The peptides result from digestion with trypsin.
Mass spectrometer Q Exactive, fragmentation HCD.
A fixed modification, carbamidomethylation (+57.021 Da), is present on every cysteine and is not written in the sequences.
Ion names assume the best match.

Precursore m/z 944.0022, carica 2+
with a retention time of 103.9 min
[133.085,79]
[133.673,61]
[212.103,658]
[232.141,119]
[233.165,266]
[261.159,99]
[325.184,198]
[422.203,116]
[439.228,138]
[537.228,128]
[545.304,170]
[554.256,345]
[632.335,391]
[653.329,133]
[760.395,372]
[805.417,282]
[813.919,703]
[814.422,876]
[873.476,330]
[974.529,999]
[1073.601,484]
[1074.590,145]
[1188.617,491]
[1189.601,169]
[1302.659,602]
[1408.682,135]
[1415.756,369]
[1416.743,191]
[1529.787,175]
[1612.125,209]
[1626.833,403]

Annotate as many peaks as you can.
232.141 y2 +GR, 545.304 y5 +EAL, 632.335 y6 +S, 760.395 y7 +Q, 873.476 y8 +L, 974.529 y9 +T, 1073.601 y10 +V, 1188.617 y11 +D, 1302.659 y12 +N, 1415.756 y13 +L, 1529.787 y14 +N, 1626.833 y15 +P, 813.919 y15++, 261.159 b2 +FL, 805.417 y15-NH3++, 233.165 a2, 212.103 int(PN), 325.184 int(LPN), 439.228 int(PNLN), 554.256 int(PNLND), 814.422 y15++ iso1

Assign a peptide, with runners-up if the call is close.
1. FLPNLNDVTLQSEALGR, confident

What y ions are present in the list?
y2, y5, y6, y7, y8, y9, y10, y11, y12, y13, y14 and y15.